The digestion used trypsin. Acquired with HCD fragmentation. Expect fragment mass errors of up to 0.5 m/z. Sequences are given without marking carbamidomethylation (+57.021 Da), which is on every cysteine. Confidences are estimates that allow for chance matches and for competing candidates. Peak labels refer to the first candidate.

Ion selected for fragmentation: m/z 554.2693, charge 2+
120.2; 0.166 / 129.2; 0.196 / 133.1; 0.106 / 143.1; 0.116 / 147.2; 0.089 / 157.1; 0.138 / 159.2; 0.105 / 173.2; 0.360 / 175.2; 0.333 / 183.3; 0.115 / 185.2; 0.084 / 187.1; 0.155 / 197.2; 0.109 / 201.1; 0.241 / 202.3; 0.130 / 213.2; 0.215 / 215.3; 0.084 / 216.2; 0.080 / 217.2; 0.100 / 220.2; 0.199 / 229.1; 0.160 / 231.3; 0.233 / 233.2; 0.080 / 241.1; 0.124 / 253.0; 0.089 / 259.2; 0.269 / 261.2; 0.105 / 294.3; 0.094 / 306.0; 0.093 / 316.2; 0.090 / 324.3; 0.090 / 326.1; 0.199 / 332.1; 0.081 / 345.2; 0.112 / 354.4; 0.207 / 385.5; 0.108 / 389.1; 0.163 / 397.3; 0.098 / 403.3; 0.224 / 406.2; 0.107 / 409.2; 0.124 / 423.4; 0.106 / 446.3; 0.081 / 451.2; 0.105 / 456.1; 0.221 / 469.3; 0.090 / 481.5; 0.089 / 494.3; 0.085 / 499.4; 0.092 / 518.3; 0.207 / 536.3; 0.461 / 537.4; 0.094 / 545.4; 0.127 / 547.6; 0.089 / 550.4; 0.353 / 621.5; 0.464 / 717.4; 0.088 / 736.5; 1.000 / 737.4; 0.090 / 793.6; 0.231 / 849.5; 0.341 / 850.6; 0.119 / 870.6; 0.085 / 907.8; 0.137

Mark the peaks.
175.2 (y1) | 403.3 (y3) | 550.4 (y4) | 621.5 (y5) | 736.5 (y6) | 849.5 (y7) | 259.2 (b2) | 241.1 (b2-H2O) | 469.3 (b4-H2O) | 231.3 (a2) | 545.4 (prec-H2O++) | 120.2 (imm(F)) | 737.4 (y6 13C) | 850.6 (y7 13C)

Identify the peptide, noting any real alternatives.
EEIDAFLDR (99%)

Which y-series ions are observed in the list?
y1, y3, y4, y5, y6 and y7.

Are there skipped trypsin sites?
The peptide contains none.